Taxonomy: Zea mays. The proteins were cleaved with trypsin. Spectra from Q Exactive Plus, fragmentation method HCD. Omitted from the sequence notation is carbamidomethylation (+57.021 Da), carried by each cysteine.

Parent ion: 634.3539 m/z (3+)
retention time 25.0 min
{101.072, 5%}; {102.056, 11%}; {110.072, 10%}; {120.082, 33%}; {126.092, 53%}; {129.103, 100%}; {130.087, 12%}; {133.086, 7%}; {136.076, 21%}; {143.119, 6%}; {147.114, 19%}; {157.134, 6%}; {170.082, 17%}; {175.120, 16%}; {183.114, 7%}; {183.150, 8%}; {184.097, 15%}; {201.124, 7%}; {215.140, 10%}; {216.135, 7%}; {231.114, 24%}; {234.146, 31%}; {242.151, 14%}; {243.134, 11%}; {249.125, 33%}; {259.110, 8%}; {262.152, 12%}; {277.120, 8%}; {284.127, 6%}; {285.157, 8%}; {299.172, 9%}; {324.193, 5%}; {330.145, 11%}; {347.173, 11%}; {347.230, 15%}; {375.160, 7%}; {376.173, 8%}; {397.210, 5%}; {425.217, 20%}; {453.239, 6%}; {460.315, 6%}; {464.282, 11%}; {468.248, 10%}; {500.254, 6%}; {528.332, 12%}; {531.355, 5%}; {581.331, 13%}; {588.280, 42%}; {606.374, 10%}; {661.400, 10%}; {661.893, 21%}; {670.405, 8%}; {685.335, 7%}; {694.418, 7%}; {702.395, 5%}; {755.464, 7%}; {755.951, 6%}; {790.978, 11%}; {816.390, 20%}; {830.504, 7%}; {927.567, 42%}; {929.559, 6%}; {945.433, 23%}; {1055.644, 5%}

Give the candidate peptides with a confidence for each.
EFAK(mal)QGVKPGELAIISK
Match confidence: 99%

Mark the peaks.
101.072 -> imm(Q) | 102.056 -> a1 | 120.082 -> imm(F) | 129.103 -> y1-18 | 130.087 -> y1-17 | 147.114 -> y1 | 216.135 -> y2-18 | 234.146 -> y2 | 249.125 -> a2 | 259.110 -> b2-18 | 277.120 -> b2 | 284.127 -> internal PGE | 285.157 -> internal QGV | 330.145 -> b3-18 | 347.230 -> y3 | 397.210 -> internal PGEL | 460.315 -> y4 | 464.282 -> y9^2+ | 468.248 -> internal PGELA | 528.332 -> y10^2+ | 531.355 -> y5 | 581.331 -> internal PGELAI | 606.374 -> y12^2+ | 661.400 -> y13-18^2+ | 661.893 -> y13-17^2+ | 670.405 -> y13^2+ | 755.464 -> y7-18 | 830.504 -> y8 | 1055.644 -> y10

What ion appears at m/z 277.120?
The peak at m/z 277.120 comes from b2, that is, the first 2 residues (EF), charge 1+.

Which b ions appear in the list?
b2.